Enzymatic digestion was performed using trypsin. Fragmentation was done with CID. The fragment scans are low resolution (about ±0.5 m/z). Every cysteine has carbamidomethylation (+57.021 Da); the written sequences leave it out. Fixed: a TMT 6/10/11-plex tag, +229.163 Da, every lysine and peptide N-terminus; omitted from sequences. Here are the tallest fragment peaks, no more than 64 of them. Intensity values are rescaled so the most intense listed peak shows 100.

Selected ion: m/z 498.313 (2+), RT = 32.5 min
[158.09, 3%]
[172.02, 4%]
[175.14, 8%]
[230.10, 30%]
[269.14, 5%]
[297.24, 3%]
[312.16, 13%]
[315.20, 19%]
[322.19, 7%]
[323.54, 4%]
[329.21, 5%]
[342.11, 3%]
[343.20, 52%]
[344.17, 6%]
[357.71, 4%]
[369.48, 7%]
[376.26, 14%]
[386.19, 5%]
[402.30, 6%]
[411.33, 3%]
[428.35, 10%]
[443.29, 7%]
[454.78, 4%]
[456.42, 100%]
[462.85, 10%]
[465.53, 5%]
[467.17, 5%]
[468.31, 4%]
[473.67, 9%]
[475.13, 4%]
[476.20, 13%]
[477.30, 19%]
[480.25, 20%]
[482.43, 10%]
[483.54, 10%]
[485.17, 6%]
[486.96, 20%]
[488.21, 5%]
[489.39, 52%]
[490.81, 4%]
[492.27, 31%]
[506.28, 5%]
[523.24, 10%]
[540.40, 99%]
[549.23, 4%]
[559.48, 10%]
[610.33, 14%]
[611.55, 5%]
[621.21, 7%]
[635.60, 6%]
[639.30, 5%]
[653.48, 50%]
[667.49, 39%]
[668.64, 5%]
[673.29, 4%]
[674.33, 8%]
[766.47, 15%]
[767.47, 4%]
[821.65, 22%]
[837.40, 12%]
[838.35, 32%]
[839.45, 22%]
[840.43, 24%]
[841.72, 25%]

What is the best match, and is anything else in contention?
LLPGGPGR (confident)

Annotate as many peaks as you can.
y1-NH3 (158.09); y1 (175.14); y3-NH3 (312.16); a1 (315.20); y3 (329.21); b1 (343.20); y4 (386.19); a2 (428.35); y5 (443.29); b2 (456.42); parent-H2O 2+ (489.39); y6-NH3 (523.24); y6 (540.40); y7 (653.48); b5 (667.49); b5 13C (668.64); b7 (821.65)

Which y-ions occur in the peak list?
y1, y3, y4, y5, y6 and y7.

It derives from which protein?
Leucine-rich PPR motif-containing protein, mitochondrial (LRPPRC, P42704, Homo sapiens), residues 26 to 33; it is shared, with other genes numbering 2.

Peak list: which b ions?
b1, b2, b5 and b7.